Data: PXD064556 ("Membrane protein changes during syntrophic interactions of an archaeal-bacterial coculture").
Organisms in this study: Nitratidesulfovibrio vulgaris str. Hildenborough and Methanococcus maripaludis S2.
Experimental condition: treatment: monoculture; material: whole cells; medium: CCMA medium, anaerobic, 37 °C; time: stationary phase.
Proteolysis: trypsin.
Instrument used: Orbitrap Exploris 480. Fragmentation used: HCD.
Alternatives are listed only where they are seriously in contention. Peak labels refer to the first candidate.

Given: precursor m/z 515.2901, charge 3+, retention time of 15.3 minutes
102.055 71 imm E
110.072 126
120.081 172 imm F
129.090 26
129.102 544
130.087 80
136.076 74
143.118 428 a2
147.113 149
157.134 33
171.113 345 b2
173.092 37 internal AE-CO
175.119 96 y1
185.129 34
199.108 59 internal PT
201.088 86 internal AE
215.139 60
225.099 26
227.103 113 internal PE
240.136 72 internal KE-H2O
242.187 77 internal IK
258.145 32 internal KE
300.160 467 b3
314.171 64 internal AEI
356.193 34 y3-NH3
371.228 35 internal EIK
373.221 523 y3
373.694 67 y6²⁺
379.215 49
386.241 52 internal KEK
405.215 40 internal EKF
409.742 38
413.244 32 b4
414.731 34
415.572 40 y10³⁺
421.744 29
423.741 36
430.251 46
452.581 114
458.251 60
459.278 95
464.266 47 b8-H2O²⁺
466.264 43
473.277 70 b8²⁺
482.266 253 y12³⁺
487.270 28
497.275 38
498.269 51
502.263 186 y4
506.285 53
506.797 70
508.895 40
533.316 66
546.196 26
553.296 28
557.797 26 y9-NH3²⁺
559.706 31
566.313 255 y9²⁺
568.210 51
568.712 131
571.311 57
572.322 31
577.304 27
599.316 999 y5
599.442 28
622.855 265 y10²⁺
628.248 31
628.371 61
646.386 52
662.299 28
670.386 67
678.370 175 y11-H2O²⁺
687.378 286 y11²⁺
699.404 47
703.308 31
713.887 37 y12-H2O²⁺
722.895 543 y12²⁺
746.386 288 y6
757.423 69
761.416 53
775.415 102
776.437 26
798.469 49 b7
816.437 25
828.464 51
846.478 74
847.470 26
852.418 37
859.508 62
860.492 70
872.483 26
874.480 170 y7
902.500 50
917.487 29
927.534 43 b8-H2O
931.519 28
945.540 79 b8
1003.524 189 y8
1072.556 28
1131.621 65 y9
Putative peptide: VAEIKEKFPEPTR - confident
Chemical formula: C70H114N18O21 | Calculated mass: 1542.8406 Da | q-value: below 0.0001 | Protein match: RNA 2'-O-methyl modification protein (NOP5/NOP56) (MMP0596, Q6LZM8) | Neutral mass: 1542.848 Da | Residues whose order the peaks leave open: P11-T12